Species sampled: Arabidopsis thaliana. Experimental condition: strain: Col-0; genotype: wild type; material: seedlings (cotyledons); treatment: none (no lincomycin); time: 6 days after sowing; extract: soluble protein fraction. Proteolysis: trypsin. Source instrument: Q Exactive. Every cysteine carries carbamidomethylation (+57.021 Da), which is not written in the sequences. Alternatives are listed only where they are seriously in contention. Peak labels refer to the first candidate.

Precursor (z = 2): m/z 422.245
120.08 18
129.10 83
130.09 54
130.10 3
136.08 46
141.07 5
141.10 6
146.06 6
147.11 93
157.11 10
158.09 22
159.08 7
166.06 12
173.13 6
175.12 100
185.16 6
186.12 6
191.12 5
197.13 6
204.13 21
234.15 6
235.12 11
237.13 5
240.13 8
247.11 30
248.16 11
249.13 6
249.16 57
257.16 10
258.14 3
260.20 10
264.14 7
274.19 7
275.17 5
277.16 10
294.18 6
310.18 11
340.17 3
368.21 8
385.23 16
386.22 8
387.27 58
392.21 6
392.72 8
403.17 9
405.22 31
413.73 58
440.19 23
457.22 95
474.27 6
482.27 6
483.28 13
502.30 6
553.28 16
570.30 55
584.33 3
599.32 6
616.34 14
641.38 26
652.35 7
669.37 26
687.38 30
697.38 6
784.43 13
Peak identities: 157.11 -> y1-H2O, 158.09 -> y1-NH3, 175.12 -> y1, 257.16 -> y2-NH3, 274.19 -> y2, 387.27 -> y3, 413.73 -> precursor-NH3^2+, 440.19 -> b4-NH3, 457.22 -> b4, 502.30 -> y4, 553.28 -> b5-NH3, 570.30 -> b5, 599.32 -> y5-NH3, 616.34 -> y5, 641.38 -> a6, 652.35 -> b6-NH3, 669.37 -> b6, 687.38 -> y6
Top hit: RANDLVR 99%
Mods: none
Monoisotopic mass: 842.4722 Da
Share of listed intensity explained: 45%
Neutral mass: 842.475 Da